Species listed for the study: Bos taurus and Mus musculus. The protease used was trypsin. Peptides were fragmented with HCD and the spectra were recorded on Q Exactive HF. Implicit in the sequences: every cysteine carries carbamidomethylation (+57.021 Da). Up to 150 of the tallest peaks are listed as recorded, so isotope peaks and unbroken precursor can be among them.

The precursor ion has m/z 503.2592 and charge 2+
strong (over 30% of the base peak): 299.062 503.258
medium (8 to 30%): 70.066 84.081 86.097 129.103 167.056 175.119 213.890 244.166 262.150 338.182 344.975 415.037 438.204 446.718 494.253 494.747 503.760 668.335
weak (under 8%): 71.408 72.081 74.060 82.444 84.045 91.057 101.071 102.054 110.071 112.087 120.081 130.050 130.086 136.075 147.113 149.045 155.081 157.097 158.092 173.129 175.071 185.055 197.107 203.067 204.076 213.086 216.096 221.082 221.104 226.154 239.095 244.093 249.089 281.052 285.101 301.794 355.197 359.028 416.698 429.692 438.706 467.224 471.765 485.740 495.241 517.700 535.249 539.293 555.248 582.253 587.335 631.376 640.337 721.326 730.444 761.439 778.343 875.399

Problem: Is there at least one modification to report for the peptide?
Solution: None.

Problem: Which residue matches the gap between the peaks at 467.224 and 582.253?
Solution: Difference 115.029, in line with aspartate (D) (residue mass 115.027).

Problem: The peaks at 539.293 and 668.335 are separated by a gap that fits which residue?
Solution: Measured gap 129.042 versus residue mass 129.043: a match to glutamate (E).

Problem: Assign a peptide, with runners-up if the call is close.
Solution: LPGRDEYR, 95%

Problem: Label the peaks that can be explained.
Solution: immonium P at 70.066, immonium E-H2O at 84.045, immonium L/I at 86.097, immonium E at 102.054, immonium R-NH3 at 112.087, immonium Y at 136.075, y1-NH3 at 158.092, y1 at 175.119, y2 at 338.182, y7-NH3++ at 438.204, y7-NH3++ isotope at 438.706, y7++ at 446.718, y3 at 467.224, prec-H2O++ at 494.253, prec-NH3++ at 494.747, prec++ at 503.258, prec++ isotope at 503.760, b5 at 539.293, internal PGRDE at 555.248, y4 at 582.253, a6 at 640.337, b6 at 668.335, y5-NH3 at 721.326, y6-NH3 at 778.343, y7-NH3 at 875.399